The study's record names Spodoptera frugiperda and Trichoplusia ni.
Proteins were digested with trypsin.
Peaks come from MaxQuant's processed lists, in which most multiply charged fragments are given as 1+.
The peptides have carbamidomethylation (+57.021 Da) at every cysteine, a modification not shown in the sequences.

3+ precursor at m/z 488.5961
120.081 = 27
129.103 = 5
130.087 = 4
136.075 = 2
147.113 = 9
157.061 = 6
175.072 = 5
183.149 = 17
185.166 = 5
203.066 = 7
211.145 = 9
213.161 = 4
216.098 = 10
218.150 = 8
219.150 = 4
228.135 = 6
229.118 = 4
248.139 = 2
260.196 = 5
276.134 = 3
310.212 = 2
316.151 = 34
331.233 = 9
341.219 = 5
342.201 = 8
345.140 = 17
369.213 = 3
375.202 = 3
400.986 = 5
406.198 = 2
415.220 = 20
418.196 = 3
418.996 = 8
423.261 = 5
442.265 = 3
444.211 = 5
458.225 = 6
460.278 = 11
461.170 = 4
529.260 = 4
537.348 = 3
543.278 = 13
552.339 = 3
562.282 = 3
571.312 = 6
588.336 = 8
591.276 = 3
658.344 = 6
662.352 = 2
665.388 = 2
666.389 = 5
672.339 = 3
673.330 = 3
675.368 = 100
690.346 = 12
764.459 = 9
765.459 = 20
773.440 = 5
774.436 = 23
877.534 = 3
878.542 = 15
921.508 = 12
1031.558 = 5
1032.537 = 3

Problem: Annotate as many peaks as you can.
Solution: 675.368 is y6; 316.151 is b3; 120.081 is imm F; 774.436 is y7; 415.220 is b4; 345.140 is internal-SQE; 543.278 is b5; 690.346 is b6; 921.508 is y8; 460.278 is y4; 216.098 is internal-SQ; 147.113 is y1; 331.233 is y3; 218.150 is y2; 588.336 is y5; 203.066 is b2; 458.225 is internal-SQEL; 228.135 is internal-VQ; 571.312 is y5-NH3; 658.344 is y6-NH3; 444.211 is internal-VSQE; 1031.558 is y9-H2O; 185.166 is internal-LV-CO; 129.103 is y1-H2O; 341.219 is internal-LVQ; 175.072 is a2; 229.118 is internal-DL; 130.087 is y1-NH3; 213.161 is internal-LV; 672.339 is b6-H2O; 276.134 is internal-QF; 1032.537 is y9-NH3; 442.265 is y4-H2O; 375.202 is internal-VQF; 662.352 is a6; 248.139 is internal-QF-CO

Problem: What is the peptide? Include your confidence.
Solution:
1) SDLVQFVSQELAK | 99%

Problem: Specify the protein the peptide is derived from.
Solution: Electron transfer flavoprotein subunit alpha (LOC113501681, A0A7E5WDD3, Trichoplusia ni), residues 194 to 206.